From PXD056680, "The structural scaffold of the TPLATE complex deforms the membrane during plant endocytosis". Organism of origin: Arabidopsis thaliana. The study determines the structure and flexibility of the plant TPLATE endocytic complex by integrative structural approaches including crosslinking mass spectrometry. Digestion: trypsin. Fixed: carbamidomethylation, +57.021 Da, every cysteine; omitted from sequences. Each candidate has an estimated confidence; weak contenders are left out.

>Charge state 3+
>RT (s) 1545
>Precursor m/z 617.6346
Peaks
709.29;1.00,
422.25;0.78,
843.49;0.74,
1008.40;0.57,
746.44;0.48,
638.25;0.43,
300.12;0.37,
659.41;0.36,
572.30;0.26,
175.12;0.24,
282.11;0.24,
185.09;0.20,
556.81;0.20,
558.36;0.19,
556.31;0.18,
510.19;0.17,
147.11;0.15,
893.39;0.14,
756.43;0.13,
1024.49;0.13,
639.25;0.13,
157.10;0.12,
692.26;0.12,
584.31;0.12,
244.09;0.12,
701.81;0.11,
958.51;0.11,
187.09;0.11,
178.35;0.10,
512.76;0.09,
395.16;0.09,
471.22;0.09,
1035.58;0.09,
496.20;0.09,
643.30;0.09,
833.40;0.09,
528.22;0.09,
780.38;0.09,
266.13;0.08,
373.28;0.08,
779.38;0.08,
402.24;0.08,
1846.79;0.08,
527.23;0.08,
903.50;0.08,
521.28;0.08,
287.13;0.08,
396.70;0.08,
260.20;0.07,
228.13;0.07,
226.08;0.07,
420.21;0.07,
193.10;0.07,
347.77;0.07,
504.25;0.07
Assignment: DQEHQAPSDPSTGQILK
How sure: confident
Monoisotopic mass: 1849.8806 Da
Error: +0.7 ppm
Bond coverage: 12 of 16
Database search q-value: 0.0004
Residues whose order the peaks leave open: D1-Q2, E3-H4, P7-S8, G13-Q14
Explained peaks: 147.11 is y1; 157.10 is PS-CO internal; 185.09 is PS internal; 226.08 is b2-H2O; 244.09 is b2; 260.20 is y2; 266.13 is HQ internal; 282.11 is PSD-H2O internal; 287.13 is TGQ internal; 300.12 is PSD internal; 373.28 is y3; 395.16 is b7-NH3++; 422.25 is y8++; 510.19 is b4; 558.36 is y5; 638.25 is b5; 659.41 is y6; 692.26 is b6-NH3; 709.29 is b6; 746.44 is y7; 843.49 is y8; 893.39 is b8; 958.51 is y9; 1008.40 is b9